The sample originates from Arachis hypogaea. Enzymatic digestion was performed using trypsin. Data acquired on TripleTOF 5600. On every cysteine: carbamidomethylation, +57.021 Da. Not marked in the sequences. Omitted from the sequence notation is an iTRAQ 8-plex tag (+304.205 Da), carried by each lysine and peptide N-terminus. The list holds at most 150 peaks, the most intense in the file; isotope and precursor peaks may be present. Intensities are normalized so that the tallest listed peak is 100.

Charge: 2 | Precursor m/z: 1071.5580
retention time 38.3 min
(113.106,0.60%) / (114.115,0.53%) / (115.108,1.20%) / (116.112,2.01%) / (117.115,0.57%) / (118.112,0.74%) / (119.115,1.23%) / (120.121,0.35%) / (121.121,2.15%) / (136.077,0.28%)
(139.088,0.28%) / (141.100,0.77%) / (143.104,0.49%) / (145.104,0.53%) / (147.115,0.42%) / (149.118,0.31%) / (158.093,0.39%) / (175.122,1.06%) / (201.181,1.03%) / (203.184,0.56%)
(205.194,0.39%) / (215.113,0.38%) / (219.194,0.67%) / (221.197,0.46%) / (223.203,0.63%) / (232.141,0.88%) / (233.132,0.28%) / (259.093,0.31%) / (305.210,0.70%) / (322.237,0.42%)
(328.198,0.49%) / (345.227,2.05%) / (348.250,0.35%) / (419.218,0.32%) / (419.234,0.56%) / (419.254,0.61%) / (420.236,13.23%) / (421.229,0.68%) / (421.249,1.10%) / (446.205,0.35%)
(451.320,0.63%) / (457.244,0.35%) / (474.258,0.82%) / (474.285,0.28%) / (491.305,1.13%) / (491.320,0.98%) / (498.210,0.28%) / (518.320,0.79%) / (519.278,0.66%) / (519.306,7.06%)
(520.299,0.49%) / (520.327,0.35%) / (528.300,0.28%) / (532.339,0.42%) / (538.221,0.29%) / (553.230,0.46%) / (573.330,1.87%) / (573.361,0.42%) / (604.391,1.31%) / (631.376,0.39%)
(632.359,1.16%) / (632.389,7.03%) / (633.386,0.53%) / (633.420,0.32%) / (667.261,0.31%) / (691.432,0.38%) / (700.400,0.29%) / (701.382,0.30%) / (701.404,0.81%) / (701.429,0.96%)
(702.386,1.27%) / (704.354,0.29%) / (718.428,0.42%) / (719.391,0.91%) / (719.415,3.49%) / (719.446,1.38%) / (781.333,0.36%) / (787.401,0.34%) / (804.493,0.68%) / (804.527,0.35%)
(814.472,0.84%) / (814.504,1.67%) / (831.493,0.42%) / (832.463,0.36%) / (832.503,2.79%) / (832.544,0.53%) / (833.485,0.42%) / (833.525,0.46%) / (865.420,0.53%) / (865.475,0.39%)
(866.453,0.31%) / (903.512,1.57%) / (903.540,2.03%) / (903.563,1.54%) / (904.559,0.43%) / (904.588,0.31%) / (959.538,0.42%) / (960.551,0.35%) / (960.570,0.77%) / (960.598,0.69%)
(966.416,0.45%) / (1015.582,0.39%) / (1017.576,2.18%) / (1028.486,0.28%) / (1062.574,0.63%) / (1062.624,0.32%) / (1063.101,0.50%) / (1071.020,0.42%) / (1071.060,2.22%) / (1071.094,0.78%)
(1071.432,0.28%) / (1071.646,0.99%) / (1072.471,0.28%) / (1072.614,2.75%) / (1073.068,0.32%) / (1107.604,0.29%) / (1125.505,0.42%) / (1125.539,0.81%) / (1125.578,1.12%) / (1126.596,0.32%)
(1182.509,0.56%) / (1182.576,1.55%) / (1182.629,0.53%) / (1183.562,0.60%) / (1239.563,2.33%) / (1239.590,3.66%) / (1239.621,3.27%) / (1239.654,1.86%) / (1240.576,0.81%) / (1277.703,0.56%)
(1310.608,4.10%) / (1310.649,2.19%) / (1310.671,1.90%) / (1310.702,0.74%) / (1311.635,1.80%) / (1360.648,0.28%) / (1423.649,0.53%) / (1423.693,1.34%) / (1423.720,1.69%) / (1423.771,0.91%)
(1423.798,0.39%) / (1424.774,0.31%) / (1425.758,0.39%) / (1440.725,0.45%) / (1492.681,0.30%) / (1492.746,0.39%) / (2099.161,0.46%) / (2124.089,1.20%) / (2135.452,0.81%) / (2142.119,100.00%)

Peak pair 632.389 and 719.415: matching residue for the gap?
Gap 87.026: serine (S), residue mass 87.032.

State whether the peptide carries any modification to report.
Modifications to report: none.

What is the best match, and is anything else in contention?
DVISLAGGPYYEVELGR
Confidence: high, 99%

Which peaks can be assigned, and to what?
{"175.12": "y1", "232.14": "y2", "345.23": "y3", "474.26": "y4", "573.33": "y5", "702.39": "y6", "865.42": "y7", "1028.49": "y8", "1125.58": "y9", "1182.58": "y10", "1239.59": "y11", "1310.65": "y12", "1423.72": "y13", "420.24": "b1", "519.31": "b2", "632.39": "b3", "719.42": "b4", "832.50": "b5", "903.54": "b6", "960.57": "b7", "1017.58": "b8", "1277.70": "b10", "158.09": "y1-NH3", "215.11": "y2-NH3", "328.20": "y3-NH3", "457.24": "y4-NH3", "1492.75": "y14-H2O", "701.40": "b4-H2O", "814.50": "b5-H2O", "491.31": "a2", "604.39": "a3", "1062.57": "p-H2O++", "2142.12": "p", "553.23": "internal PYYE", "781.33": "internal PYYEVE", "136.08": "imm(Y)", "305.21": "cleaved tag", "113.11": "reporter", "114.12": "reporter", "115.11": "reporter", "116.11": "reporter", "117.12": "reporter", "118.11": "reporter", "119.12": "reporter", "120.12": "reporter", "121.12": "reporter"}

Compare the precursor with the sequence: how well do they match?
The m/z should be 1071.5728 in theory, so the error is -13.9 ppm.

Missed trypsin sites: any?
No.

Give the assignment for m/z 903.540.
The ion at m/z 903.540 is b6, corresponding to the first 6 residues (DVISLA), charge 1+.

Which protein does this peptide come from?
Peroxidase (Ahy_B05g079661, A0A444ZAI4), residues 133 to 149 (shared; other genes: 1).